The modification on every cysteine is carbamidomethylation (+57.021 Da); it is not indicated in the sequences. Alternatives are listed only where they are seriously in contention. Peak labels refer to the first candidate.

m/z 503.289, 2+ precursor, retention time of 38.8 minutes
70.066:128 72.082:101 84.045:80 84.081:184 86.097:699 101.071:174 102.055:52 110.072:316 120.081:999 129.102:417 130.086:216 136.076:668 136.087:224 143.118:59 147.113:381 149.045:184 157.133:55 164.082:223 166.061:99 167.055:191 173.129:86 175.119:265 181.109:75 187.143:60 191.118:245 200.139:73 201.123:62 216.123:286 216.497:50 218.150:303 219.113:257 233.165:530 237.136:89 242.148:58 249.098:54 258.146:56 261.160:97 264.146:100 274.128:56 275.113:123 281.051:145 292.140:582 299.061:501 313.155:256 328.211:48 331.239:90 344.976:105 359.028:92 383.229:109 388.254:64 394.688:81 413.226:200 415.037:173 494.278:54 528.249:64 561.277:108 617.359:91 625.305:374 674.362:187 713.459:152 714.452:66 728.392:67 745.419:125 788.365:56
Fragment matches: [(147.113, "y1 +K"), (388.254, "y3 +LQ"), (617.359, "y5 +TQ"), (745.419, "y6 +Q"), (261.160, "b2 +FL"), (129.102, "y1-H2O"), (130.086, "y1-NH3"), (258.146, "y2-NH3"), (728.392, "y6-NH3"), (233.165, "a2"), (494.278, "precursor-H2O(2+)"), (84.045, "immonium Q-NH3"), (84.081, "immonium K-NH3"), (86.097, "immonium L/I"), (101.071, "immonium Q"), (120.081, "immonium F")]
Peptide: FLQTQLQK 99%
Intensity explained: 35%; Precursor neutral mass: 1004.563 Da

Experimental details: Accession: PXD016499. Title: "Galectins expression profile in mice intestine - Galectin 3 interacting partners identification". In terms of species, the sample is from Mus musculus. Sample details: strain: C57BL/6; material: jejunum enterocytes. Peptides were generated by digestion with trypsin. Note that fragmentation was by HCD.